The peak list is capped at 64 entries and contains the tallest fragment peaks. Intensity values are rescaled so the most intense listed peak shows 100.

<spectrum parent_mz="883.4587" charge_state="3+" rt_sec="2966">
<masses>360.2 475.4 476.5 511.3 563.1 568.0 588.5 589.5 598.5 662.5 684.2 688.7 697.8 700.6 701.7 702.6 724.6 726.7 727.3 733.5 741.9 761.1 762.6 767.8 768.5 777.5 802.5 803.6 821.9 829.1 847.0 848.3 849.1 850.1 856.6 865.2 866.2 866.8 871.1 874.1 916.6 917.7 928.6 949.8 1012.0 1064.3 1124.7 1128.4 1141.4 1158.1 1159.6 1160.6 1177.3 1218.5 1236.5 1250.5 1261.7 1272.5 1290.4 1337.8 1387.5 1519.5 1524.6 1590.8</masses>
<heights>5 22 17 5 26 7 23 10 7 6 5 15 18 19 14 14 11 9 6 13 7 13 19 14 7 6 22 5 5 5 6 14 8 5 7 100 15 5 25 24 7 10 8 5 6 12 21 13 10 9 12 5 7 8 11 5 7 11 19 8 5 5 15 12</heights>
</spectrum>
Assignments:
y4: 475.4
y7: 700.6
y9: 928.6
y11: 1124.7
y11^2: 563.1
y15^2: 761.1
y17^2: 871.1
y20^2: 1012.0
b13^2: 727.3
b3-H2O: 360.2
b12-NH3: 1337.8
b15-H2O^2: 802.5
b17-H2O^2: 916.6
Candidate sequences: {"TIYFTPNAGYPEVAPVEVPAGQSIK": 0.90}
Mods: none; Chemical formula: C123H186N28O37; Bond coverage: 8 of 24; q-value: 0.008; Observed mass: 2647.354 Da; Order taken from the database: T1-T5, P6-A8, G9-Y10, P11-V13, P15-V16, E17-V18, P19-G21, Q22-K25

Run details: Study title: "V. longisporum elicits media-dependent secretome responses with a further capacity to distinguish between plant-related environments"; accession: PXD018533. The sample material stems from Verticillium longisporum. Proteins were subjected to digestion with trypsin. MS instrument: LTQ Orbitrap Velos | fragmentation: CID. The fragment scans are low resolution (about ±0.5 m/z).